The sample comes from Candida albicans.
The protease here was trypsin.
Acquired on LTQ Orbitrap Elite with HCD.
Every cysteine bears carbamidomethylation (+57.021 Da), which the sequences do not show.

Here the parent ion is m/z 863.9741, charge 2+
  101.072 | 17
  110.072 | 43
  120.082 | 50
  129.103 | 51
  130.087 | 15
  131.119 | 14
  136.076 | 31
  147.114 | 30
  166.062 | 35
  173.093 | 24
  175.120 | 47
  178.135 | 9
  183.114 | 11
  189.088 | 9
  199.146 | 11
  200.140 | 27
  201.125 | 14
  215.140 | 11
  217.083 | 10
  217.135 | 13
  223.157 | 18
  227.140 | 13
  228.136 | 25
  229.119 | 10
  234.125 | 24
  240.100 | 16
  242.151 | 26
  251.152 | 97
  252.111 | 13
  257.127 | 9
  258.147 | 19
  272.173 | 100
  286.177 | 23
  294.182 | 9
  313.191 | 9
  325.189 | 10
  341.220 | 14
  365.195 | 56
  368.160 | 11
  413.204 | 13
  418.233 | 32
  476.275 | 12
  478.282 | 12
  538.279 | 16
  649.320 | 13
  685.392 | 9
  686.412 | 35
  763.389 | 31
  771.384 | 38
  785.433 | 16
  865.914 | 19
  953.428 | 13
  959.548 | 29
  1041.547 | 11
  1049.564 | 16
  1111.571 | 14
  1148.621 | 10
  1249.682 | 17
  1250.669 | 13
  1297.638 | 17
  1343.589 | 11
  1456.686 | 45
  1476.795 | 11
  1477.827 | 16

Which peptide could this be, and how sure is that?
LHNITVSFEPLTVEK
Estimated confidence: confident, 99%

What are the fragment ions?
110.072,H immonium
120.082,F immonium
129.103,y1-H2O+
130.087,y1-NH3+
147.114,y1+
223.157,a2+
251.152,b2+
258.147,y2-H2O+
365.195,b3+
476.275,y4+
478.282,b4+
686.412,y6+
1041.547,b9+
1049.564,y9+
1148.621,y10+
1249.682,y11+
1476.795,y13+
Likely also present: TALVNEFGFDSEPSSK (2+, m/z 864.42): b2+ 173.093, b3+ 286.177, y4+ 418.233, y9+ 953.428, y12+ 1343.589